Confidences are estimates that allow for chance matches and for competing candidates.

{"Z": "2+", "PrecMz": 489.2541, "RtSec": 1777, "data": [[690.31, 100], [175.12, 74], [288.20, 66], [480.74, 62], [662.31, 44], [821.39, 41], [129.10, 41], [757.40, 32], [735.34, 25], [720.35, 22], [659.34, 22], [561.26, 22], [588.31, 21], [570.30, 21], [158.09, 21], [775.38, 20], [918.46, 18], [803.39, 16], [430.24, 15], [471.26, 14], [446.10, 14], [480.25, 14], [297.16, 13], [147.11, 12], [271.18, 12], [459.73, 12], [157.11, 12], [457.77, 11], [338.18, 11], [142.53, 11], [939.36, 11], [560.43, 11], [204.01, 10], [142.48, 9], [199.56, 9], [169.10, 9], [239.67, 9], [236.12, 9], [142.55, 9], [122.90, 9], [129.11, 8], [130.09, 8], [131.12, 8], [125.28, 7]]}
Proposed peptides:
#1 RTSSEELR | secure
PTMs: none | Molecular formula: C38H68N14O16 | Calculated monoisotopic mass: 976.4938 Da | Cleavages seen: 5 of 7 | Organism: Homo sapiens | Residues the ladder does not order: S3-E5
Peak labels: 129.11 -> a_1; 157.11 -> y_1-H2O; 158.09 -> y_1-NH3; 175.12 -> y_1; 271.18 -> y_2-NH3; 288.20 -> y_2; 480.25 -> prec-H2O 2+; 480.74 -> prec-NH3 2+; 561.26 -> b_5; 662.31 -> a_6; 690.31 -> b_6; 720.35 -> y_6; 803.39 -> b_7; 821.39 -> y_7

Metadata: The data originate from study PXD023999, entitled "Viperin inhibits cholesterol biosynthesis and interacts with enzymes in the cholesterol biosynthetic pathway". The sample was prepared from Homo sapiens. Sample conditions: strain: HEK293T; material: cells; genotype: 3x-FLAG empty vector; treatment: anti-FLAG pull-down; extract: anti-FLAG immunoprecipitation. Proteins were cut into peptides with trypsin. The measurements used Orbitrap Fusion as the mass spectrometer and HCD for fragmentation.